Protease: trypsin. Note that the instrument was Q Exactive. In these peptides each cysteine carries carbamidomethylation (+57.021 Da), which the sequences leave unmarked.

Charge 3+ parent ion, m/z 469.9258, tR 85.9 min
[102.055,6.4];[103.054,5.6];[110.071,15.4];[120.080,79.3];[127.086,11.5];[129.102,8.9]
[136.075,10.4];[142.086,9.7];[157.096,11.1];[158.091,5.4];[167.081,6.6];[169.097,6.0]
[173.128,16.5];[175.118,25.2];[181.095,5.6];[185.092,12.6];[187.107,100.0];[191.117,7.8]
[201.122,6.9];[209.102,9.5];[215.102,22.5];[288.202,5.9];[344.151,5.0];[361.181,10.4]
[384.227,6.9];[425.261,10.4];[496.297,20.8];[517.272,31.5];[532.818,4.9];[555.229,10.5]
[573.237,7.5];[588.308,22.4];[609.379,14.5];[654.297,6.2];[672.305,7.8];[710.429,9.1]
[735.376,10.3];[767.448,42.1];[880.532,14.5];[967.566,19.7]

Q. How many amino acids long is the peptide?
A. Number of residues: 13.

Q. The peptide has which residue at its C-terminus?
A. Arginine, i.e. R.

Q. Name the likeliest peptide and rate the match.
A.
1) DVEPSLGTLAHIR (prob. 0.99)

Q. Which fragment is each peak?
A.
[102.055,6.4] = E immonium;[103.054,5.6] = none;[110.071,15.4] = H immonium;[120.080,79.3] = none;[127.086,11.5] = none;[129.102,8.9] = none
[136.075,10.4] = none;[142.086,9.7] = none;[157.096,11.1] = int. PS-CO;[158.091,5.4] = y1-NH3;[167.081,6.6] = int. PS-H2O;[169.097,6.0] = none
[173.128,16.5] = int. SL-CO;[175.118,25.2] = y1;[181.095,5.6] = none;[185.092,12.6] = int. PS;[187.107,100.0] = a2;[191.117,7.8] = none
[201.122,6.9] = int. SL;[209.102,9.5] = int. AH;[215.102,22.5] = b2;[288.202,5.9] = y2;[344.151,5.0] = none;[361.181,10.4] = none
[384.227,6.9] = y7 2+;[425.261,10.4] = y3;[496.297,20.8] = y4;[517.272,31.5] = none;[532.818,4.9] = none;[555.229,10.5] = none
[573.237,7.5] = none;[588.308,22.4] = none;[609.379,14.5] = y5;[654.297,6.2] = none;[672.305,7.8] = none;[710.429,9.1] = y6
[735.376,10.3] = none;[767.448,42.1] = y7;[880.532,14.5] = y8;[967.566,19.7] = y9